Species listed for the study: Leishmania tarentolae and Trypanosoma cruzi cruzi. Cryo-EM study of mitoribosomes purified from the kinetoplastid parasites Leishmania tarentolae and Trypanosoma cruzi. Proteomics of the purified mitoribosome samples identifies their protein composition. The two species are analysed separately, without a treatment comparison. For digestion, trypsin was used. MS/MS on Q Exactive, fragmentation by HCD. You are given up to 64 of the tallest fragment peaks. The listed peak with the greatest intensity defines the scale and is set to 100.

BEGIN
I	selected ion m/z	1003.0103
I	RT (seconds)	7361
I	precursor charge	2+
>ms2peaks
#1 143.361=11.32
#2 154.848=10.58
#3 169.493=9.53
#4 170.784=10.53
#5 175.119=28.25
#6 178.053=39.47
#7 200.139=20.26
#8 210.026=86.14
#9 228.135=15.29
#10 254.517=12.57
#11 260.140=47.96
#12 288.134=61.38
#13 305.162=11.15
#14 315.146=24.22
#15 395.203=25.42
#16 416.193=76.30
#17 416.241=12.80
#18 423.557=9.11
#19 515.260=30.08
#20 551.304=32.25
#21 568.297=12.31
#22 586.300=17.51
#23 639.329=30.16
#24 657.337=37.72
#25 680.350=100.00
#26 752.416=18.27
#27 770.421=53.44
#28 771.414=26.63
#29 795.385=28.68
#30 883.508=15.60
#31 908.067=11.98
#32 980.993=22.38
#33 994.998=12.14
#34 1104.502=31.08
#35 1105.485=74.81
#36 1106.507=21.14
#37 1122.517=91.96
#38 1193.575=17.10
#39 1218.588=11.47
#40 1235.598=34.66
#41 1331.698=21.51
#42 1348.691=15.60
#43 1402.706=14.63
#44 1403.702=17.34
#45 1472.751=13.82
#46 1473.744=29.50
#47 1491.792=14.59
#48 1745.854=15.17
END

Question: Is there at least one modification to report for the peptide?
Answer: No, none.

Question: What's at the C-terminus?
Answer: Residue: arginine (R).

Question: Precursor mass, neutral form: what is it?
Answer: Take the m/z, subtract 1.00728, multiply what remains by 2, and you get 2004.006 Da.

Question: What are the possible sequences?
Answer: TWQVAALLPTEDERYGR - 99%

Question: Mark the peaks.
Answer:
175.119  y1
200.139  QV-CO internal
228.135  QV internal
260.140  a2
288.134  b2
315.146  WQ internal
395.203  y3
416.193  b3
515.260  b4
551.304  y4
586.300  b5
639.329  b6-H2O
657.337  b6
680.350  y5
752.416  b7-H2O
770.421  b7
883.508  b8
1104.502  y9-H2O
1105.485  y9-NH3
1122.517  y9
1218.588  y10-NH3
1235.598  y10
1348.691  y11
1402.706  y12-NH3
1403.702  y12-NH3 M+1
1472.751  y13-H2O
1473.744  y13-NH3